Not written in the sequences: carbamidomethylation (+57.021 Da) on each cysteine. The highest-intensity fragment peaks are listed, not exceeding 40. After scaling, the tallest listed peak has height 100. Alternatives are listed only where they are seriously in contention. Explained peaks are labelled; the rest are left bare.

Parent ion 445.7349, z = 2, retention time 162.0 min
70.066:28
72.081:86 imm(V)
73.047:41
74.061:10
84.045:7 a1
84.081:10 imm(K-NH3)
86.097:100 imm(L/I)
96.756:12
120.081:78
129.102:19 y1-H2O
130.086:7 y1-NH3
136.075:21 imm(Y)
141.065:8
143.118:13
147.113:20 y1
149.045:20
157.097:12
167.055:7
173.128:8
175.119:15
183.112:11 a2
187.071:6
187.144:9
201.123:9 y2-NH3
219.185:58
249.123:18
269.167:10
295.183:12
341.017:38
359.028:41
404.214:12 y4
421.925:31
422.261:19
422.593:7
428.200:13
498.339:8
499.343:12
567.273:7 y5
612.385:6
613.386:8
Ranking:
  (-17.03)-QVLYDAAK, probable
Modifications: cyclisation to pyroglutamate on the N-terminus; Calculated monoisotopic mass: 889.4545 Da; Backbone bonds with an ion: 3 of 7; From protein: glutamate carboxypeptidase II (TRIADDRAFT_64334, B3SAI0); Neutral mass: 889.455 Da; Order taken from the database: Q1-L3, D5-A7

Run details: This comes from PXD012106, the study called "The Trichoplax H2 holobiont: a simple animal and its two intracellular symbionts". Taxon: Trichoplax sp. H2. Metaproteomics of whole Trichoplax H2 animals hosting two intracellular bacterial symbionts. Pooled samples of 10 or 30 individuals were analysed to characterise symbiont physiology. No experimental contrast between conditions is designed. Recorded for this sample: material: whole animals. The proteins underwent trypsin digestion. Spectra were acquired by HCD fragmentation; the instrument was Q Exactive.